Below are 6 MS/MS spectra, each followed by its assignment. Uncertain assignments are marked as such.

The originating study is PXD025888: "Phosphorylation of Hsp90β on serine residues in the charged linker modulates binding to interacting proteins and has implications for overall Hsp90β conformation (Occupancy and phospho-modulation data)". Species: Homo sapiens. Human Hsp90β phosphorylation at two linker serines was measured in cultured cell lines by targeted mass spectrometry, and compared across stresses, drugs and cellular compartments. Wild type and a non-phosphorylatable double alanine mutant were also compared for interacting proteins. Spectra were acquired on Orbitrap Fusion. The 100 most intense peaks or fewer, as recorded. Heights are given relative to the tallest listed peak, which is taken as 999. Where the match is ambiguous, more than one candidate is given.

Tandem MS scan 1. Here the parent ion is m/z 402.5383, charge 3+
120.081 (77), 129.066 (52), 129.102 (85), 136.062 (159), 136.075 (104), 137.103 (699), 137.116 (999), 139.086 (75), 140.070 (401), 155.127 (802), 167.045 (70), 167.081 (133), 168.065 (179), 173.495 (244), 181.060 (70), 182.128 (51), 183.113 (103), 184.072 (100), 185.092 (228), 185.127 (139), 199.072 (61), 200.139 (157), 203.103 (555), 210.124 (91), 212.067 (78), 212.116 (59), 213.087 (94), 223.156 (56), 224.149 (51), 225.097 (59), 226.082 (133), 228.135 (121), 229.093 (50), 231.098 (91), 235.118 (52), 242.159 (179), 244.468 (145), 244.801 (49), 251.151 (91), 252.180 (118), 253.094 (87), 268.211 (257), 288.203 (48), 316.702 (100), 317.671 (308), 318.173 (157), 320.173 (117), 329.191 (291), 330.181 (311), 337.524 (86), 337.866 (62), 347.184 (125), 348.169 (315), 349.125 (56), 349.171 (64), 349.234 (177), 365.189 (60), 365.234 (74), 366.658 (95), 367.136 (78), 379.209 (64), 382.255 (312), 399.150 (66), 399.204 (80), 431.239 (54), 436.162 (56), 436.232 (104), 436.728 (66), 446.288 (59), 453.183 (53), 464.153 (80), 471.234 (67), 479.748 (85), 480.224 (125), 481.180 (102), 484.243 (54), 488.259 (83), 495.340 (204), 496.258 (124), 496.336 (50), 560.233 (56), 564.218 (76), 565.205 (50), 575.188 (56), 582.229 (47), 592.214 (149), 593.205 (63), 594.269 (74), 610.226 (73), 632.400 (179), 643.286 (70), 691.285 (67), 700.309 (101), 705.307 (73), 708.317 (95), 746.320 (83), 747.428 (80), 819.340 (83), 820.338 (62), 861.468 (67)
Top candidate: TENNDHINLK(+8) (confidence 0.99)
PTMs: a heavy SILAC label on K10 | Molecular formula: C43[13C]6H80N14[15N]2O19 | Intensity explained: 33% | Neutral mass: 1204.593 Da
Peak assignments: 137.116 is y1-H2O, 155.127 is y1, 203.103 is a2, 382.255 is y3, 268.211 is y2, 495.340 is y4, 632.400 is y5, 480.224 is internal NDHI, 481.180 is internal NNDH, 316.702 is y5^2, 213.087 is b2-H2O, 231.098 is b2, 479.748 is y8-NH3^2, 488.259 is y8^2, 747.428 is y6, 367.136 is internal NDH, 861.468 is y7, 365.189 is internal HIN, 431.239 is y7^2, 496.336 is y4 iso1

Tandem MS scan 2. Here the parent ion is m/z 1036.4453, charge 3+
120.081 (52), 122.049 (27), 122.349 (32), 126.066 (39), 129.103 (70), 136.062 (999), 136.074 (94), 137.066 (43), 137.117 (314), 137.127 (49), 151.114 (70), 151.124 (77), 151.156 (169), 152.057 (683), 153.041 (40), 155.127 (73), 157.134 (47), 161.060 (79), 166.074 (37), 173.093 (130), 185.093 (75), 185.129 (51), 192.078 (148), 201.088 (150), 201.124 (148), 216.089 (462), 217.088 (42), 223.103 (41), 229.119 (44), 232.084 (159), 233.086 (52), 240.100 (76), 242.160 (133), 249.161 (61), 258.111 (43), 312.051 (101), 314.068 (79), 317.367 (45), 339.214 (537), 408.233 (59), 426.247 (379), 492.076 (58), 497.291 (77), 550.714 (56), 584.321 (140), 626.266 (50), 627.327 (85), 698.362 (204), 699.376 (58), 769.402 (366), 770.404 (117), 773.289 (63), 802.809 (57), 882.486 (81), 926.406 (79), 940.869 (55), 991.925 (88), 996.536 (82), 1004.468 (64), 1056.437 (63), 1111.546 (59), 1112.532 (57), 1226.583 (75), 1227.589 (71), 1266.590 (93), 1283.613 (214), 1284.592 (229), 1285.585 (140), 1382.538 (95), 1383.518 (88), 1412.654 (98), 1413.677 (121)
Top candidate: DIK(+8)FDDS(ph)DTEQIAEEGDDNLANSASPSK(+8) (confidence 0.80); or DIK(+8)FDDSDT(ph)EQIAEEGDDNLANSASPSK(+8) (confidence 0.20)
The doubt is over which residue is modified.
Neutral mass: 3106.314 Da
Peak assignments (top candidate): 339.214 is y3, 426.247 is y4, 769.402 is y8, 137.117 is y1-H2O, 1283.613 is y13, 698.362 is y7, 201.088 is internal AE, 201.124 is a2, 584.321 is y6, 242.160 is y2, 173.093 is internal AE-CO, 1413.677 is y14 iso1, 770.404 is y8 iso1, 1412.654 is y14, 1382.538 is b11, 1266.590 is y13-NH3, 627.327 is b5, 996.536 is y10, 882.486 is y9, 926.406 is b8-H3PO4, 497.291 is y5, 240.100 is internal EQ-H2O, 185.093 is internal SP, 1226.583 is y12, 155.127 is y1, 1227.589 is y12 iso1, 1056.437 is b18^2, 1111.546 is y11, 408.233 is y4-H2O, 699.376 is y7 iso1, 1112.532 is y11 iso1, 120.081 is F immonium, 185.129 is internal IA, 157.134 is internal IA-CO, 229.119 is b2, 258.111 is internal EQ, 217.088 is internal DT

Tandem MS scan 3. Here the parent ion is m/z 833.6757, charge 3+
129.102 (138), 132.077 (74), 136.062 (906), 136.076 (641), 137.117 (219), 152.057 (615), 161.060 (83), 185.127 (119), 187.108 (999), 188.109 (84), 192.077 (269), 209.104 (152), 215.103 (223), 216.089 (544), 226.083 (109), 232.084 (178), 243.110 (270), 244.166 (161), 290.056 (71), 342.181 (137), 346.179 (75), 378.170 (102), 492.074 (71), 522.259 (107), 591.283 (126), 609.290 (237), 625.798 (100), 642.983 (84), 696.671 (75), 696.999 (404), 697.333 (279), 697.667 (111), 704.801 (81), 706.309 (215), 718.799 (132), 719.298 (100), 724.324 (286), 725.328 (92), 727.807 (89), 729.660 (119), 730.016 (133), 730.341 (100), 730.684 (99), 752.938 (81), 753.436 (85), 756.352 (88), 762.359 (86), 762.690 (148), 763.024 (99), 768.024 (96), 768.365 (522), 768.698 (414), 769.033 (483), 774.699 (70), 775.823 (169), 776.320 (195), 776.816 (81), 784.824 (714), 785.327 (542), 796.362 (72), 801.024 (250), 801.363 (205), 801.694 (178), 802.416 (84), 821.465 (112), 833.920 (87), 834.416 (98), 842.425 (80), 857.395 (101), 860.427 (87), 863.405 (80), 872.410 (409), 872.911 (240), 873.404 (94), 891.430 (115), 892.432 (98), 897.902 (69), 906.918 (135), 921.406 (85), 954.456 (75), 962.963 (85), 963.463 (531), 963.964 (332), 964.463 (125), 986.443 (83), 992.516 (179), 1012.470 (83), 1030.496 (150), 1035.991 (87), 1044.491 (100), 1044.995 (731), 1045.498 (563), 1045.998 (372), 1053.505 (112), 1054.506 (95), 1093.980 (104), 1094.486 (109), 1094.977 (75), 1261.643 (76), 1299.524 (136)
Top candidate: DVYLS(ph)PR(+10)DDGYS(ph)TK(+8)DSYSSR(+10) (confidence 0.85); or DVYLS(ph)PR(+10)DDGYST(ph)K(+8)DSYSSR(+10) (confidence 0.15)
The doubt is over which residue is modified.
PTMs: phosphorylation on S5, a heavy SILAC label on R7, phosphorylation on S12, a heavy SILAC label on K14 and a heavy SILAC label on R20 | Molecular formula: C80[13C]18H149N17[15N]10O44P2 | Intensity explained: 28% | Neutral mass: 2498.005 Da
Peak assignments (top candidate): 187.108 is a2, 136.076 is Y immonium, 872.410 is y15-H3PO4^2, 724.324 is y6, 801.024 is precursor-H3PO4^3, 872.911 is y15-H3PO4^2 iso1, 609.290 is y5, 215.103 is b2, 706.309 is y6-H2O, 801.363 is precursor-H3PO4^3 iso1, 801.694 is precursor-H3PO4^3 iso2, 1030.496 is y9-H3PO4, 591.283 is y5-H2O, 185.127 is y1, 1053.505 is b9-H3PO4, 1094.486 is y18-H3PO4^2 iso1, 522.259 is y4, 1093.980 is y18-H3PO4^2, 378.170 is b3, 625.798 is y11-H3PO4^2, 1054.506 is b9-H3PO4 iso1, 873.404 is y15-H3PO4^2 iso2, 725.328 is y6 iso1, 860.427 is y7, 921.406 is b7, 188.109 is a2 iso1, 1012.470 is y17-H3PO4^2, 842.425 is y7-H2O, 1094.977 is y18-H3PO4^2 iso2

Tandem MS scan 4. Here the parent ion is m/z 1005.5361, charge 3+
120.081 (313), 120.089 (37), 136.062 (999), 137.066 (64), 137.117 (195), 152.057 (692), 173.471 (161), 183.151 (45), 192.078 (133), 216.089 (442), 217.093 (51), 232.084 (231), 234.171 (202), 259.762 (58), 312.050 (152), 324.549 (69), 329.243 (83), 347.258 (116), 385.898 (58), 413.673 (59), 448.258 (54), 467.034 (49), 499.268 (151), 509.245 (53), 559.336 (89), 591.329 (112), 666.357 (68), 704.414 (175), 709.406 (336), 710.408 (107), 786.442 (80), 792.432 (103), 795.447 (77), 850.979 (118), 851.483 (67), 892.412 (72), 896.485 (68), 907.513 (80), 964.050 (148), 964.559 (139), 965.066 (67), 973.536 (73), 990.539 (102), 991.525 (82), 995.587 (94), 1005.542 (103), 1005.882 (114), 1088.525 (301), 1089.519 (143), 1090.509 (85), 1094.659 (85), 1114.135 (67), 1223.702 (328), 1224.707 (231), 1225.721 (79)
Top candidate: K(+8)PLPDHVSIVEPK(+8)DEILPTT(ph)PISEQK(+8) (confidence 0.90); or K(+8)PLPDHVSIVEPK(+8)DEILPT(ph)TPISEQK(+8) (confidence 0.05)
The doubt is over which residue is modified.
PTMs: a heavy SILAC label on K1, a heavy SILAC label on K13, phosphorylation on T20 and a heavy SILAC label on K26 | Molecular formula: C113[13C]18H217N26[15N]6O45P | Intensity explained: 50% | Neutral mass: 3013.586 Da
Peak assignments (top candidate): 709.406 is y6, 1223.702 is b11, 1088.525 is y9, 1224.707 is b11 iso1, 234.171 is b2, 137.117 is y1-H2O, 704.414 is internal PK(+8)DEIL, 499.268 is y4, 964.050 is b17^2, 1089.519 is y9 iso1, 964.559 is b17^2 iso1, 850.979 is b15^2, 347.258 is b3, 1005.882 is precursor^3 iso1, 591.329 is internal PK(+8)DEI, 710.408 is y6 iso1, 1005.542 is precursor^3, 792.432 is y7-H3PO4, 990.539 is y9-H3PO4, 995.587 is b9, 559.336 is b5, 1090.509 is y9 iso2, 1094.659 is b10, 329.243 is b3-H2O, 786.442 is b14^2, 907.513 is b16^2, 1225.721 is b11 iso2, 896.485 is y15^2, 851.483 is b15^2 iso1, 965.066 is b17^2 iso2

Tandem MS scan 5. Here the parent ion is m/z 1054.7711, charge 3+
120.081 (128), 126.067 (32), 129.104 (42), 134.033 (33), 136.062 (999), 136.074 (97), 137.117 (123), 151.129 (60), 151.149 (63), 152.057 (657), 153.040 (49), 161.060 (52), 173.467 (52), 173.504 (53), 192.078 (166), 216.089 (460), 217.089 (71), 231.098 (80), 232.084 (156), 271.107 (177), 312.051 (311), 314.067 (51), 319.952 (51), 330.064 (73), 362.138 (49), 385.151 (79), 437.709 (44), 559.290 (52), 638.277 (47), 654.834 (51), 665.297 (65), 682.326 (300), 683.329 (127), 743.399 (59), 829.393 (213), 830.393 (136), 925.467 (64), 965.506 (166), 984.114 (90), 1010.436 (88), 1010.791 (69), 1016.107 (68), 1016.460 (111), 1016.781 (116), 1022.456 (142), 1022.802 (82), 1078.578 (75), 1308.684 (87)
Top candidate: no peptide assigned
Neutral mass: 3161.291 Da

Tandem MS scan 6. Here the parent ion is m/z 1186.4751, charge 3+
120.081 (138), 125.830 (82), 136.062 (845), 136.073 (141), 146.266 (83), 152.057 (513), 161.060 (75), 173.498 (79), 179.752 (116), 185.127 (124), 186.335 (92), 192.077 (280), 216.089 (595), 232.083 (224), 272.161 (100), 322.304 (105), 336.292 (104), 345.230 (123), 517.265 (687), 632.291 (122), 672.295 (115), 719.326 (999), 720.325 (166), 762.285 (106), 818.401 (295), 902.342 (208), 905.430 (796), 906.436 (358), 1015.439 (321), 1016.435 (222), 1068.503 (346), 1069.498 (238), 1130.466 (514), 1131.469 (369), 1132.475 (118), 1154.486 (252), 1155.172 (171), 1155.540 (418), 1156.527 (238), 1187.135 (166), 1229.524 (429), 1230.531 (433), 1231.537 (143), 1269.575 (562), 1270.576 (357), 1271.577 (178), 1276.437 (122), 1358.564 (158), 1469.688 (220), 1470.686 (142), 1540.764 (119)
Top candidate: R(+10)SSSEDDDLDVES(ph)DFDDASINSYSVSDGSTSR(+10) (confidence 0.90); or R(+10)SSSEDDDLDVESDFDDAS(ph)INSYSVSDGSTSR(+10) (confidence 0.10)
The doubt is over which residue is modified.
PTMs: a heavy SILAC label on R1, phosphorylation on S13 and a heavy SILAC label on R32 | Molecular formula: C125[13C]12H210N31[15N]8O69P | Intensity explained: 70% | Neutral mass: 3556.403 Da
Peak assignments (top candidate): 719.326 is y7, 905.430 is y9, 517.265 is y5, 1269.575 is y12, 1130.466 is b10, 1230.531 is b11 iso1, 1229.524 is b11, 1155.540 is y11, 1131.469 is b10 iso1, 906.436 is y9 iso1, 1270.576 is y12 iso1, 1068.503 is y10, 1015.439 is b9, 818.401 is y8, 1069.498 is y10 iso1, 1156.527 is y11 iso1, 1016.435 is b9 iso1, 1469.688 is y14, 902.342 is b8, 1271.577 is y12 iso2, 720.325 is y7 iso1, 1358.564 is b12, 1231.537 is b11 iso2, 1470.686 is y14 iso1, 136.073 is Y immonium, 120.081 is F immonium, 185.127 is y1, 632.291 is y6, 1540.764 is y15, 1132.475 is b10 iso2, 672.295 is b6, 272.161 is y2